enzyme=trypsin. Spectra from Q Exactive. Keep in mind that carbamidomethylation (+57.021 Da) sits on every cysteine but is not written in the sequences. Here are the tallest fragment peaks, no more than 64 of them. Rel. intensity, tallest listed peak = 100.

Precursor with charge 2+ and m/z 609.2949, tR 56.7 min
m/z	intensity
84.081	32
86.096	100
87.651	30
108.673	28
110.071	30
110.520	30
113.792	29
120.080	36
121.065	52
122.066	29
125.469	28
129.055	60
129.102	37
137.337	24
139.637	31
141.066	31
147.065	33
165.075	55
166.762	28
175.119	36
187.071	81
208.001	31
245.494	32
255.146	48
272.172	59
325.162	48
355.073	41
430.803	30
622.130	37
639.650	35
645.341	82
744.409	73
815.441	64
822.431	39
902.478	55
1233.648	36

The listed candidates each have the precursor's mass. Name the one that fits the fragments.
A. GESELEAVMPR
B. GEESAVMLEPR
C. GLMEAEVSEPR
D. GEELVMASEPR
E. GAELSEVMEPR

Selected: B, GEESAVMLEPR. Tally of matched b and y ions: 4 for A, 7 for B, 2 for C, 4 for D and 2 for E.

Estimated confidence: 99%
Peak identities: y1 at 175.119, y2 at 272.172, y5 at 645.341, y6 at 744.409, y7 at 815.441, y8 at 902.478, b2 at 187.071, y2-NH3 at 255.146, immonium L/I at 86.096